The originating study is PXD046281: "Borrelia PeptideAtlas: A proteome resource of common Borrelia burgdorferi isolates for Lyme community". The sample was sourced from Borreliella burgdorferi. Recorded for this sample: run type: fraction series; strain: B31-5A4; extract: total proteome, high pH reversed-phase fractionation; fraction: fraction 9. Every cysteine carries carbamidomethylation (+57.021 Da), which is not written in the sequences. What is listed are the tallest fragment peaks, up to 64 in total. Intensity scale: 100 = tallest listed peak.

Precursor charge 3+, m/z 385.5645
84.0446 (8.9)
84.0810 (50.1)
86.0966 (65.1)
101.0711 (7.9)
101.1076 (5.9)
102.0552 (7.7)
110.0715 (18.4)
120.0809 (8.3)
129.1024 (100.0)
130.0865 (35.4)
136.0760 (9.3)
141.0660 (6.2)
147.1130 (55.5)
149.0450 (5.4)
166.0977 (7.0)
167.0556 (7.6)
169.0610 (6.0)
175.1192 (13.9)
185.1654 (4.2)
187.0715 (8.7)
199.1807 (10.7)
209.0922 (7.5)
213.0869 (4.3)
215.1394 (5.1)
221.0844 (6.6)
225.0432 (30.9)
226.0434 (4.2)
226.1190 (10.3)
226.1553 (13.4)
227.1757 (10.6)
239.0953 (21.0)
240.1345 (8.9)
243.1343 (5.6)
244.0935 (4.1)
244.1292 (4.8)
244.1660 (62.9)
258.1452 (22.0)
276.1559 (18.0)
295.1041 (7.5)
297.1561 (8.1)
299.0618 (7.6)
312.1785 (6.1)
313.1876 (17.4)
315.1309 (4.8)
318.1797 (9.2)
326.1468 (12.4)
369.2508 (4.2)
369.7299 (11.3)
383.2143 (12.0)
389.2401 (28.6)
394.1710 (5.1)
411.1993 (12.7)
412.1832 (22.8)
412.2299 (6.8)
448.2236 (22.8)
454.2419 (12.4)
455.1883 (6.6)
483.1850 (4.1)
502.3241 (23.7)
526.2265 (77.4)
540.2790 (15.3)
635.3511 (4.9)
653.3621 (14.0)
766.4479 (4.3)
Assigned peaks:
- 147.1130: y1 +K
- 276.1559: y2 +E
- 389.2401: y3 +L
- 502.3241: y4 +I
- 169.0610: b2 +[-18.0106]-EG
- 297.1561: b3 +K
- 412.1832: b4 +D
- 540.2790: b5 +K
- 653.3621: b6 +I
- 766.4479: b7 +I
- 129.1024: y1-H2O
- 130.0865: y1-NH3
- 258.1452: y2-H2O
- 394.1710: b4-H2O
- 635.3511: b6-H2O
- 318.1797: b6-H2O(2+)
- 84.0446: a1
- 141.0660: a2
- 84.0810: imm. K-NH3
- 86.0966: imm. L/I
- 101.1076: imm. K
- 102.0552: imm. E
Ranked matches: {"[-18.0106]-EGKDKIILEK": "99%"}
Mods: cyclisation to pyroglutamate on the N-terminus; Molecular formula: C52H91N13O16; Error: +0.9 ppm; Share of listed intensity explained: 49%